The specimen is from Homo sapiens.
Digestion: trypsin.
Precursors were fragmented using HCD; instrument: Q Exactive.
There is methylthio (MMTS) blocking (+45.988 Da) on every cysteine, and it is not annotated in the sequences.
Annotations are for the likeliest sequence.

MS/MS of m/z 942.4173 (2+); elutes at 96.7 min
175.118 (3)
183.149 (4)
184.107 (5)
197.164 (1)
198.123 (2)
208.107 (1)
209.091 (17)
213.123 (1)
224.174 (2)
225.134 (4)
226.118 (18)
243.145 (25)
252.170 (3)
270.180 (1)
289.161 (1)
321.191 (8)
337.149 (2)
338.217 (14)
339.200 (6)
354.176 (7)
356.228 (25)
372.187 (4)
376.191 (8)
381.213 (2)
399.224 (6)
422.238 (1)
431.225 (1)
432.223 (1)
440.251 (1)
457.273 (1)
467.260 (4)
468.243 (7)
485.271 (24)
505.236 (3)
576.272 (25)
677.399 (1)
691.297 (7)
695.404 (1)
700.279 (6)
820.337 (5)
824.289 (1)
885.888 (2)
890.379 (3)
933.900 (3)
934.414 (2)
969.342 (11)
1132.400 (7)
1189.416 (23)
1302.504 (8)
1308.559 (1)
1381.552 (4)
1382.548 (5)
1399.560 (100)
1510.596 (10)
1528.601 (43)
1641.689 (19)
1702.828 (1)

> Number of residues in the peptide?
16 residues long.

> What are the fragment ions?
175.118 -> y(1) +R, 289.161 -> y(2) +N, 376.191 -> y(3) +S, 505.236 -> y(4) +E, 576.272 -> y(5) +A, 691.297 -> y(6) +D, 820.337 -> y(7) +E, 969.342 -> y(8) +C, 1132.400 -> y(9) +Y, 1189.416 -> y(10) +G, 1302.504 -> y(11) +L, 1399.560 -> y(12) +P, 700.279 -> y(12)^2, 1528.601 -> y(13) +E, 1641.689 -> y(14) +I, 243.145 -> b(2) +NK, 356.228 -> b(3) +I, 485.271 -> b(4) +E, 695.404 -> b(6) +PL, 1308.559 -> b(11), 1381.552 -> y(12)-H2O, 1382.548 -> y(12)-NH3, 1510.596 -> y(13)-H2O, 225.134 -> b(2)-H2O, 226.118 -> b(2)-NH3, 338.217 -> b(3)-H2O, 339.200 -> b(3)-NH3, 467.260 -> b(4)-H2O, 468.243 -> b(4)-NH3, 677.399 -> b(6)-H2O, 457.273 -> a(4), 933.900 -> parent-NH3^2, 431.225 -> PLGY internal

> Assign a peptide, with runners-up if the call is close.
* NKIEPLGYCEDAESNR (prob. 99%)

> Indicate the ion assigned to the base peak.
Peak at m/z 1399.560, assigned y(12): the last 12 residues (PLGYCEDAESNR), charge 1+.

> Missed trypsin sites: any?
Missed after K2; count 1.

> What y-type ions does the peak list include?
y1, y2, y3, y4, y5, y6, y7, y8, y9, y10, y11, y12, y13 and y14.

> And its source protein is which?
PHD finger protein 3 (PHF3, Q92576), residues 394 to 409.